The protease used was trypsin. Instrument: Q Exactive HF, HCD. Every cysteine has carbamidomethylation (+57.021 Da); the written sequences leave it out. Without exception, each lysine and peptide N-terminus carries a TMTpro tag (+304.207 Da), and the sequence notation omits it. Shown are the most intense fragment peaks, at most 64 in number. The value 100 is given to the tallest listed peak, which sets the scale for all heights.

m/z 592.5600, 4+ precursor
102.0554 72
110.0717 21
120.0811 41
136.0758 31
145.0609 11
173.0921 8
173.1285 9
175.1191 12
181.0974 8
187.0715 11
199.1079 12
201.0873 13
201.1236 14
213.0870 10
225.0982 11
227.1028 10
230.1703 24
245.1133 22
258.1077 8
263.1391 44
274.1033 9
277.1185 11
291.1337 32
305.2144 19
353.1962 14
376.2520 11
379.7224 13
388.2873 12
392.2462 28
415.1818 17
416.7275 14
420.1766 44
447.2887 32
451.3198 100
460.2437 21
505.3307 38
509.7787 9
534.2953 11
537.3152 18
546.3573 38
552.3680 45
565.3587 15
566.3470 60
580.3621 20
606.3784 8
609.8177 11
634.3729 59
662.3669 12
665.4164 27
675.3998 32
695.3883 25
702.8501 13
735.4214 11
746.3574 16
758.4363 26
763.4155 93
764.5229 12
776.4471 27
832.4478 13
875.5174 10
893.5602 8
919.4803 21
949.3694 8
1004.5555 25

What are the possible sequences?
1. SLEELSGEAEVSHDEK (prob. 99%)

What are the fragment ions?
451.3198: y(1), 763.4155: b(4), 102.0554: imm. E, 634.3729: b(3), 505.3307: b(2), 392.2462: b(1), 695.3883: y(3), 919.4803: y(5), 110.0717: imm. H, 460.2437: y(5)^2, 580.3621: y(2), 305.2144: cleaved tag, 416.7275: y(4)^2, 702.8501: y(10)^2, 832.4478: y(4), 609.8177: y(8)^2, 735.4214: a(4), 509.7787: y(6)^2, 274.1033: internal SGE, 258.1077: internal GEA, 606.3784: a(3)